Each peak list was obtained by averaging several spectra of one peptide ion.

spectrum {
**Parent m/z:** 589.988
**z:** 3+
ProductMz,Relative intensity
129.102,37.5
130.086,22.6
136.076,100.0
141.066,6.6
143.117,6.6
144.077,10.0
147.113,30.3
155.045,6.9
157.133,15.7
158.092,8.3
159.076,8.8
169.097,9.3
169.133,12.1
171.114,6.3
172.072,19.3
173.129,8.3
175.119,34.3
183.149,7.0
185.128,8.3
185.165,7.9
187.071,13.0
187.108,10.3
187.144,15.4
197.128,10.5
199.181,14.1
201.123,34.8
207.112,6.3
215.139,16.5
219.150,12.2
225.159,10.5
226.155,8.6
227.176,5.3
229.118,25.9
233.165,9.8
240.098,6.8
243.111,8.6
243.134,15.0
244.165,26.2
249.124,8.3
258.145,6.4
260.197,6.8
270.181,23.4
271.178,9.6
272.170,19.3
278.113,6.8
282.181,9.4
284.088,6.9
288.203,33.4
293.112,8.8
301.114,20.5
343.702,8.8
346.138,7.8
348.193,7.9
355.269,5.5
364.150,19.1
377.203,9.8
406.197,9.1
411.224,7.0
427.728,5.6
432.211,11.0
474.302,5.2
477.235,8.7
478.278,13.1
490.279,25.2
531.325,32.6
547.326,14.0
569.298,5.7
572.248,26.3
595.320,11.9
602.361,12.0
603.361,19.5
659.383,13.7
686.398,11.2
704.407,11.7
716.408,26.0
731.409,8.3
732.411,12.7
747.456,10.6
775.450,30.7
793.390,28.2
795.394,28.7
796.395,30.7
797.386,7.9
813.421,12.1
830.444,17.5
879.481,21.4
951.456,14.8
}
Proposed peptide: RYAVITAYNGGAGSVLR (high, 99%)
Theoretical neutral mass: 1766.9428 Da
Matched intensity: 32%
Cleavages seen: 12 of 16
Taxon: Escherichia coli
Annotation: 136.076 is imm(Y); 175.119 is y1; 288.203 is y2; 531.325 is y5; 775.450 is b7; 716.408 is y8; 490.279 is b4; 603.361 is b5; 830.444 is y9; 659.383 is y7; 813.421 is y9-NH3; 602.361 is y6; 704.407 is b6; 686.398 is b6-H2O; 747.456 is a7; 271.178 is y2-NH3; 343.702 is b6-H2O++; 243.111 is internal GGAG; 158.092 is y1-NH3; 474.302 is y4

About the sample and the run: The sample under study is from Escherichia coli. Peptides were fragmented with HCD.